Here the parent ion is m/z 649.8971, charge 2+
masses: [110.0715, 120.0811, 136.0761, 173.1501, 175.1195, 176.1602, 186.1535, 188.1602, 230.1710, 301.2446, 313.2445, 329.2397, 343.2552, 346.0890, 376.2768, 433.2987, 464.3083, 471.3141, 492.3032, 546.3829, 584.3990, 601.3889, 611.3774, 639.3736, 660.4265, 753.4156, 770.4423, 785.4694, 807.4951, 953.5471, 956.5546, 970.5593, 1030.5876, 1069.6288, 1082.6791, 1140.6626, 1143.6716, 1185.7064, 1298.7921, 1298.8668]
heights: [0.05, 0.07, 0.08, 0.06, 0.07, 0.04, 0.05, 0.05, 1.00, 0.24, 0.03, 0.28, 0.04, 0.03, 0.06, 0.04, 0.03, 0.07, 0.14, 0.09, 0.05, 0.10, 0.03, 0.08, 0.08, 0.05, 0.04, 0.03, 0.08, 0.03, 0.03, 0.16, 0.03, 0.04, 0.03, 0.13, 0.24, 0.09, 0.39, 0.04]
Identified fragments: 546.3829 [y3], 660.4265 [y4], 807.4951 [y5], 970.5593 [y6], 329.2397 [b1], 492.3032 [b2], 639.3736 [b3], 753.4156 [b4], 301.2446 [a1], 464.3083 [a2], 611.3774 [a3], 1298.7921 [p], 120.0811 [F immonium], 136.0761 [Y immonium], 230.1710 [intact tag]
Candidates, best first: {"(tmt)-VYFNK(tmt)GL": 0.95}
Chemical formula: C57[13C]8H101N11[15N]2O14; Theoretical neutral mass: 1297.7800 Da; Matched intensity: 65%; Cleavages seen: 4 of 6; Observed mass: 1297.780 Da; Residues the ladder does not order: K5-L7

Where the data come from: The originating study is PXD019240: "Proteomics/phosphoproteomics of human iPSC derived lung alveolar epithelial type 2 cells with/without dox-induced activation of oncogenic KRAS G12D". Origin (species): Homo sapiens. Recorded for this sample: strain: iPSC line with NKX2-1 GFP and SFTPC tdTomato reporters; material: iPSC-derived alveolar epithelial type 2 cells; genotype: doxycycline-inducible KRAS G12D in AAVS1; extract: whole proteome; tmt mix: doxycycline vs vehicle. The sample was digested using trypsin. Measured on Q Exactive HF-X. Fragment m/z values are singly charged equivalents where a charge could be assigned, and as recorded otherwise.